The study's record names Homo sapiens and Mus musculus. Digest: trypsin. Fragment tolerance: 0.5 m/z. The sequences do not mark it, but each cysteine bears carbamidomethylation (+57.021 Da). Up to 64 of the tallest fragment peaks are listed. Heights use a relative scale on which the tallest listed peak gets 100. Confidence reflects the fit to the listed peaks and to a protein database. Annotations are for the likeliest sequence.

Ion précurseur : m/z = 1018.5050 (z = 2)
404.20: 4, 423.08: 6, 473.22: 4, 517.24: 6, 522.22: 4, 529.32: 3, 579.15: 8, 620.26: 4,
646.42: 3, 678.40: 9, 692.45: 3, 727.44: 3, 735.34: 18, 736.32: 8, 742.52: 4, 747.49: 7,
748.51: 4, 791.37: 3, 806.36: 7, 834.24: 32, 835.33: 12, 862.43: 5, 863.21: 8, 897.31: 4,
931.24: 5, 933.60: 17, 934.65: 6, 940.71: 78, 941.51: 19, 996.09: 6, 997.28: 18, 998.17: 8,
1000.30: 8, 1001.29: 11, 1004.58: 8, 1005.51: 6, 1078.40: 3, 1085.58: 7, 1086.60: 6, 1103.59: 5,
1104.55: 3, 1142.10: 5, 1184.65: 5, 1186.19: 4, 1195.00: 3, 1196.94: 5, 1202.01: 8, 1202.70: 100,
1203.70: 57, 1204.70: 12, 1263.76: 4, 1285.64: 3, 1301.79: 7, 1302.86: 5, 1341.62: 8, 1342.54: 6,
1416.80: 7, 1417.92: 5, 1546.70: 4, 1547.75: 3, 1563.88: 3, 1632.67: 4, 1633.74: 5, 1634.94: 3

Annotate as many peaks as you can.
m/z 404.20: y3+
m/z 517.24: y4+
m/z 646.42: y5+
m/z 747.49: y6+
m/z 933.60: y8+
m/z 1004.58: y9+
m/z 1202.70: y11+
m/z 1301.79: y12+
m/z 1416.80: y13+
m/z 1563.88: y14+
m/z 862.43: y15++
m/z 940.71: y17++
m/z 473.22: b4+
m/z 620.26: b5+
m/z 735.34: b6+
m/z 1103.59: b10+
m/z 1184.65: y11-H2O+
m/z 1085.58: b10-H2O+
m/z 806.36: a7+
m/z 736.32: b6+ M+1
m/z 748.51: y6+ M+1
m/z 934.65: y8+ M+1
m/z 1005.51: y9+ M+1
m/z 1086.60: b10-H2O+ M+1
m/z 1104.55: b10+ M+1
m/z 1203.70: y11+ M+1
m/z 1302.86: y12+ M+1
m/z 1417.92: y13+ M+1

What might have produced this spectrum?
1. [Carbamyl]-LGVCFDVPTASVTEIQEK (prob. 0.90)